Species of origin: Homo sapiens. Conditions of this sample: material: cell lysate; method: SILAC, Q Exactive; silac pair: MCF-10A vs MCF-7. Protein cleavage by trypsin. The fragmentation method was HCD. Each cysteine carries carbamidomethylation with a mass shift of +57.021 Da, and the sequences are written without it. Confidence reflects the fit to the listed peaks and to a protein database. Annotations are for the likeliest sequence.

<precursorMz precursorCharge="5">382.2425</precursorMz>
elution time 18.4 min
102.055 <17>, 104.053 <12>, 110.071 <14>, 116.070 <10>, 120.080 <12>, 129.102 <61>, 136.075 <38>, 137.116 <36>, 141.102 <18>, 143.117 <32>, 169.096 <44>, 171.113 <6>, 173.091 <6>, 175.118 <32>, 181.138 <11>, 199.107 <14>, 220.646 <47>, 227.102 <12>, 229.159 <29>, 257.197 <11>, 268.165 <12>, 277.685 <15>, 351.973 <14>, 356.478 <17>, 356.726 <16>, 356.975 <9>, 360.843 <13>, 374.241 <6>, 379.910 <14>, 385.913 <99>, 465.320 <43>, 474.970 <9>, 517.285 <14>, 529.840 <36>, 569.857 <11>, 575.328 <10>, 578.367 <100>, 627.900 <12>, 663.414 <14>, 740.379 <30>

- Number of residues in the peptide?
  16 amino acid residues.

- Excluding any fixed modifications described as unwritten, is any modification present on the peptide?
  Modifications to report: none.

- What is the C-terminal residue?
  The residue is arginine (R).

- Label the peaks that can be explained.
  y(1) +R	175.118
y(7)^2+	465.320
y(8)^2+ +E	529.840
y(9)^2+ +P	578.367
y(9)^3+	385.913
y(10)^2+ +V	627.900
y(11)^2+ +A	663.414
y(12)^3+ +P	474.970
b(2) +KK	257.197
b(2)^2+	129.102
y(9)-NH3^2+	569.857
internal-PA-CO	141.102
internal-AV-CO	143.117
internal-PA	169.096
internal-AV	171.113
internal-PE-CO	199.107
internal-PE	227.102
internal-VPA	268.165
immonium E	102.055

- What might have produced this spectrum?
  1. KKEVPAVPETLKKKRR - 99%